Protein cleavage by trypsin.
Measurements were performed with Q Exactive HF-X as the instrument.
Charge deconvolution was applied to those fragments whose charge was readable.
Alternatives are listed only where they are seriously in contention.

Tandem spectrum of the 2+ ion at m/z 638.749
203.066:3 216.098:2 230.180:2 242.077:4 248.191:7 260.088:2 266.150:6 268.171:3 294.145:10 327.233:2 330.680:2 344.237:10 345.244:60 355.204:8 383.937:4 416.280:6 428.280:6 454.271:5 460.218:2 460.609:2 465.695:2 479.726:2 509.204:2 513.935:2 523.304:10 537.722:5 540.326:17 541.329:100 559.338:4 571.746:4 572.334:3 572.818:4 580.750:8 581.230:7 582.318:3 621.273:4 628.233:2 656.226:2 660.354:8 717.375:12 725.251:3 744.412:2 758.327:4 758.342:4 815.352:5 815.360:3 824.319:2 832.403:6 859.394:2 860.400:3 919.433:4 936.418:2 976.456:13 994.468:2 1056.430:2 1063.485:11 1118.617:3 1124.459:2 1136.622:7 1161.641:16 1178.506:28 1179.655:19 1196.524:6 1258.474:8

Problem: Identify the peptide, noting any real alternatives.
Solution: DSGSDGHS[+79.9663]VSSR[+6.0201]
Reliability: 99%

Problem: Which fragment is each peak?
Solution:
- y10-H3PO4, 976.456
- y7-H3PO4, 717.375
- y11-H3PO4, 1063.485
- y3, 355.204
- y6-H3PO4, 660.354
- y11++, 581.230
- y8-H3PO4, 832.403
- y4, 454.271
- y10++, 537.722
- y7, 815.352
- b3-H2O, 242.077
- y9-H3PO4, 919.433
- y5, 621.273
- y6, 758.327
- y2, 268.171
- b2, 203.066
- b8-H3PO4, 725.251
- y9-H3PO4++, 460.218
- y9++, 509.204
- b9-H3PO4, 824.319
- a7, 628.233
- b7, 656.226
- y10-H2O, 1056.430
- y8++, 465.695
- y6-H3PO4++, 330.680
- b3, 260.088